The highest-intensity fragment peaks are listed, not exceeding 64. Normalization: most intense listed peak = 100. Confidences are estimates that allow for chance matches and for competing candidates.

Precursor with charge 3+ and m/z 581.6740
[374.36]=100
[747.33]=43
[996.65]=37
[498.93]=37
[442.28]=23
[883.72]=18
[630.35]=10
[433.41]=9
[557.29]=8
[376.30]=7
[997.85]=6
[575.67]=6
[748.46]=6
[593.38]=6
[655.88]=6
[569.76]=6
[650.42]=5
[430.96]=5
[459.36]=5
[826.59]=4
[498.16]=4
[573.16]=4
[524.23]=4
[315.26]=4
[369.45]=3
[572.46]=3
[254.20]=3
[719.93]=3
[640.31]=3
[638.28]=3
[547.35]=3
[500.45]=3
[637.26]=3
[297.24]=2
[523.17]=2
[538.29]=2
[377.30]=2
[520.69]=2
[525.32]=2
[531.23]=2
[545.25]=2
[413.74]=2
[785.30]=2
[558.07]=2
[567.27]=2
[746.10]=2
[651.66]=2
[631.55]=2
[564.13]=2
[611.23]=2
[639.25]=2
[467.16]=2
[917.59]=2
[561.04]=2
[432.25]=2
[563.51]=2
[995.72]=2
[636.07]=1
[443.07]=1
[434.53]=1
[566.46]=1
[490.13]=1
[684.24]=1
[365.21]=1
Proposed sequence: [+229.1629]-MAVVPVGLPGC[+57.0215]GK[+229.1629]
Match probability: 0.99
Calculated monoisotopic mass: 1741.9989 Da | Precursor error: +0.7 ppm | Explained intensity: 77% | Bonds covered: 8 of 12 | From protein: Uncharacterized protein (PAPYR_4138, A0ABQ8UKK4) | Residues: 534-546 | Protein's organism: Paratrimastix pyriformis | Neutral mass: 1742.000 Da | Order taken from the database: M1-V4, P5-V6
Assigned peaks:
- 376.30: y1
- 433.41: y2
- 593.38: y3
- 297.24: y3 2+
- 650.42: y4
- 747.33: y5
- 374.36: y5 2+
- 430.96: y6 2+
- 917.59: y7
- 459.36: y7 2+
- 557.29: y9 2+
- 630.35: b4
- 826.59: b6
- 883.72: b7
- 442.28: b7 2+
- 996.65: b8
- 498.93: b8 2+
- 547.35: b9 2+
- 655.88: b11 2+
- 377.30: y1 13C
- 434.53: y2 13C
- 631.55: b4 13C
- 748.46: y5 13C

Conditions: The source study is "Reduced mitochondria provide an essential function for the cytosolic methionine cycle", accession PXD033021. Sample from Paratrimastix pyriformis. Experimental condition: material: cells; tmt channels: differential centrifugation subcellular fractions (LOPIT). Enzymatic digestion was performed using trypsin. Instrument: Orbitrap Fusion; fragmentation: CID. Low-resolution MS/MS; allow 0.5 m/z on fragment masses.